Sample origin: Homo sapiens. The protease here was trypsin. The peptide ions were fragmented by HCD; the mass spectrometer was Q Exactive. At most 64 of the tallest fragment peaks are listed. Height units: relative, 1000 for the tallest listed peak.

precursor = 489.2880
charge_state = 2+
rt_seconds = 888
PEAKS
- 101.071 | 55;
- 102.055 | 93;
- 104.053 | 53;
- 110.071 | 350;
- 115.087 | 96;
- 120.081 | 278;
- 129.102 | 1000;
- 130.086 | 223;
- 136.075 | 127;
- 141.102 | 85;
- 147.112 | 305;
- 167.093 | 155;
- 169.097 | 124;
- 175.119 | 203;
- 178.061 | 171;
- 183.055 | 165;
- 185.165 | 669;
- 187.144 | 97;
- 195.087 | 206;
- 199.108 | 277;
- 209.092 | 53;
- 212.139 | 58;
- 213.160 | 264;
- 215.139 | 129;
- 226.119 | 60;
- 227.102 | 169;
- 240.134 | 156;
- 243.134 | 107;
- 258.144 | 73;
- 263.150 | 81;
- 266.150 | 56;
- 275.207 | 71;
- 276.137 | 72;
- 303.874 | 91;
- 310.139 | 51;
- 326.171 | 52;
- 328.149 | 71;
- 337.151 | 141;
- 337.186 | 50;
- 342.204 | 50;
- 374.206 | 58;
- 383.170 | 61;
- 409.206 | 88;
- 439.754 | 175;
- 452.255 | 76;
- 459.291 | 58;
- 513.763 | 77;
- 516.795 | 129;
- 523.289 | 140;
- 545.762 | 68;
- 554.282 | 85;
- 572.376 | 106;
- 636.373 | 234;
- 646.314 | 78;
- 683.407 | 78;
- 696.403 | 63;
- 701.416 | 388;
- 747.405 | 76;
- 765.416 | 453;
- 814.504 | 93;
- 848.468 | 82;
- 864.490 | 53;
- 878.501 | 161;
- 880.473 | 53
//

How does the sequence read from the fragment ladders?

The neutral mass is 976.561 Da for the 2+ precursor at m/z 489.2880.

For the y series, read from the C-terminus and start from water plus a proton (19.018):
y1 147.112: +128.094 = K
y2 275.207: +128.095 = K
y4 523.289: +248.082 = a mass that would fit M(+15.99) + T
y5 636.373: +113.084 = L/I
y6 765.416: +129.043 = E
y7 878.501: +113.085 = L/I
Delta mass, final y ion to intact peptide (MH+): 99.07 = V

In the b series, reading runs from the N-terminus and begins at a proton (1.007):
b2 213.160: +212.153 = a mass that would fit L/I + V
b3 342.204: +129.044 = E

The steps fix VLEL[248.082 Da]KK, where a mass stands for residues that they leave open. L is written for L/I.

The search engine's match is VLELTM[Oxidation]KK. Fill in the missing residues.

The gap of 248.082 is TM[Oxidation], calculated 248.083.
The whole peptide comes to 976.563 Da, against 976.561 measured.

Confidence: confident
Assignments:
imm(E)	102.06
imm(M)	104.05
y1-H2O	129.10
y1-NH3	130.09
y1	147.11
a2	185.17
b2	213.16
y2	275.21
b3	342.20
y6-H2O++	374.21
y7++	439.75
y4-CH4SO	459.29
y4	523.29
y5-CH4SO	572.38
y5	636.37
y6-CH4SO	701.42
y6-H2O	747.41
y6	765.42
y7-CH4SO	814.50
y7	878.50